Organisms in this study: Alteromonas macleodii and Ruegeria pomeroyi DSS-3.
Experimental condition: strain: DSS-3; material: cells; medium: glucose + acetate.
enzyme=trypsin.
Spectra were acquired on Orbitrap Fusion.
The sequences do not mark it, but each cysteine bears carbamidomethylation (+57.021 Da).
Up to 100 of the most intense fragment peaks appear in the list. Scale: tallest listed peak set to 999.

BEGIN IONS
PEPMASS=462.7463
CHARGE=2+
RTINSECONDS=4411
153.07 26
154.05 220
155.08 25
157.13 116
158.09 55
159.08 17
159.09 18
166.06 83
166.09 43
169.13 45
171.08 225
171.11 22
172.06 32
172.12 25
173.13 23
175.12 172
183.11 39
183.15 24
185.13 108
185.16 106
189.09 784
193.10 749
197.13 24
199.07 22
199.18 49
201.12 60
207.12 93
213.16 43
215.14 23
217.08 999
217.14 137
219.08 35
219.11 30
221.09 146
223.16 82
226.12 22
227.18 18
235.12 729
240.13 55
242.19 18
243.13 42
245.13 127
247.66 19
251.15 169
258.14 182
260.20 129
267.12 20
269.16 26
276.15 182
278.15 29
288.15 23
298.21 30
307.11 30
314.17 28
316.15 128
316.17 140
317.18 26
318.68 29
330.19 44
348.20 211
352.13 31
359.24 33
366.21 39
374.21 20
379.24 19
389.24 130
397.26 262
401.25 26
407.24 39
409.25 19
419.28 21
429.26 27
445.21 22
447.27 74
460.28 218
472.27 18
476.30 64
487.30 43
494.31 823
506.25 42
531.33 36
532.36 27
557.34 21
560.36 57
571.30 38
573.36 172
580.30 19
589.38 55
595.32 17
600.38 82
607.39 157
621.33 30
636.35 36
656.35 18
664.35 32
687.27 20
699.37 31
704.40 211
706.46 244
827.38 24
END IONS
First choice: GYMLAIEK
Assignment confidence: secure, 99%
Next best: none
Chemical formula: C42H69N9O12S
Precursor mass error: -0.6 ppm
Explained intensity: 19%
Cleavages seen: 5 of 7
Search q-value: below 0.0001
Protein: OmpR/PhoB-type domain-containing protein (SPO3454, Q5LMV8)
Position in protein: 220-227
Organism: Ruegeria pomeroyi
Observed mass: 923.478 Da
Fragment matches:
- 193.10: a2
- 460.28: y4
- 704.40: y6
- 258.14: y2-18
- 276.15: y2
- 573.36: y5
- 221.09: b2
- 389.24: y3
- 352.13: b3